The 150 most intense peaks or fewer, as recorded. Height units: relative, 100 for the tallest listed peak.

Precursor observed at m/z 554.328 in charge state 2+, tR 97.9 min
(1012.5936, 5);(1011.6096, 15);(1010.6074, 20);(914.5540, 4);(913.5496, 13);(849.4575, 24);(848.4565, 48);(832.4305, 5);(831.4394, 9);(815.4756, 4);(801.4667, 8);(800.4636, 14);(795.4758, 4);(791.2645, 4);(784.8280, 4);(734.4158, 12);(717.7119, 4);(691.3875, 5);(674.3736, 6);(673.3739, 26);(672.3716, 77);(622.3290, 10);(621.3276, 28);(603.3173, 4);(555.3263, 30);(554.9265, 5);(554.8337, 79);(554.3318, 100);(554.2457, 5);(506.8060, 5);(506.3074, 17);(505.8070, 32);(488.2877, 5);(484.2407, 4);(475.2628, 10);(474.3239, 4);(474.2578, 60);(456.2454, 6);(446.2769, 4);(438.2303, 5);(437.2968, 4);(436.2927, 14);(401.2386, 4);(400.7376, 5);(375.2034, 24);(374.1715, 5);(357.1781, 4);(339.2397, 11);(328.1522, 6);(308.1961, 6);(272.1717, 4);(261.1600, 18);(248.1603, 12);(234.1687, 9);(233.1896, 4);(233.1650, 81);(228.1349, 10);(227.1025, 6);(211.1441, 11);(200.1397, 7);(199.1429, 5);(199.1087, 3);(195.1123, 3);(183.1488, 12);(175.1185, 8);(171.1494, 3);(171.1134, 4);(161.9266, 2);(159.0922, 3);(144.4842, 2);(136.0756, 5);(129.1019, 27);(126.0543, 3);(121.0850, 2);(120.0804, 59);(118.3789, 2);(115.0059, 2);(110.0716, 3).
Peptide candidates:
1) PPLKPETVAR	0.99
Mods: none | Chemical formula: C50H86N14O14 | Share of listed intensity explained: 44% | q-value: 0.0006
Fragment assignments: 554.33 [prec^2+], 554.83 [prec^2+ isotope], 672.37 [y_6], 505.81 [y_9^2+], 673.37 [y_6 isotope], 1010.61 [y_9], 506.31 [y_9^2+ isotope], 1011.61 [y_9 isotope], 800.46 [y_7], 436.29 [b_4], 913.55 [y_8], 339.24 [internal PLK], 175.12 [y_1], 801.47 [y_7 isotope], 308.20 [b_3], 674.37 [y_6 2nd isotope], 456.25 [internal KPET], 328.15 [internal PET], 506.81 [y_9^2+ 2nd isotope], 400.74 [y_7^2+], 437.30 [b_4 isotope], 914.55 [y_8 isotope], 446.28 [y_4], 401.24 [y_7^2+ isotope], 195.11 [b_2]

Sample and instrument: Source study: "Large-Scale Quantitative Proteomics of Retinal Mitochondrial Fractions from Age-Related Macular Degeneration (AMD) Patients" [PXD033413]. Sampled organism(s): Homo sapiens. The sample: material: retinal pigment epithelium, organelle-enriched fraction; clinical group: early AMD (Minnesota Grading System stage 2). Proteolysis was carried out with trypsin. Note that the instrument was Orbitrap Fusion Lumos.